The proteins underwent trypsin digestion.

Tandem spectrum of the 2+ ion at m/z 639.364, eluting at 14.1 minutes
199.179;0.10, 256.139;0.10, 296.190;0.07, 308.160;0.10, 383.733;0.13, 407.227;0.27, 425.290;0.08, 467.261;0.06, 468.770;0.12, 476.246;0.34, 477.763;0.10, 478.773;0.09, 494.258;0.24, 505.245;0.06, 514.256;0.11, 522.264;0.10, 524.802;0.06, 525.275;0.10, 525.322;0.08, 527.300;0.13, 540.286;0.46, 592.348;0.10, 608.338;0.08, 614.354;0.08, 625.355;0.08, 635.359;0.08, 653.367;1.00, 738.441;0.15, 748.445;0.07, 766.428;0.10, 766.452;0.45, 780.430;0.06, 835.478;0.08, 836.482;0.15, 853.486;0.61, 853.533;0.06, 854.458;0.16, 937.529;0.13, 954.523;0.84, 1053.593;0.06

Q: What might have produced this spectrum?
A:
  (-17.03)-QIVTSLLQAGHK	high

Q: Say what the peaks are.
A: 653.367 is y6; 954.523 is y9; 853.486 is y8; 540.286 is y5; 766.452 is y7; 407.227 is b4-H2O; 494.258 is b5-H2O; 738.441 is b7; 527.300 is y10²⁺; 383.733 is y7²⁺; 937.529 is b9; 468.770 is y9-H2O²⁺; 477.763 is y9²⁺; 625.355 is b6; 835.478 is y8-H2O; 608.338 is b6-NH3; 296.190 is a3; 1053.593 is y10

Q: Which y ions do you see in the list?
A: y5, y6, y7, y8, y9 and y10.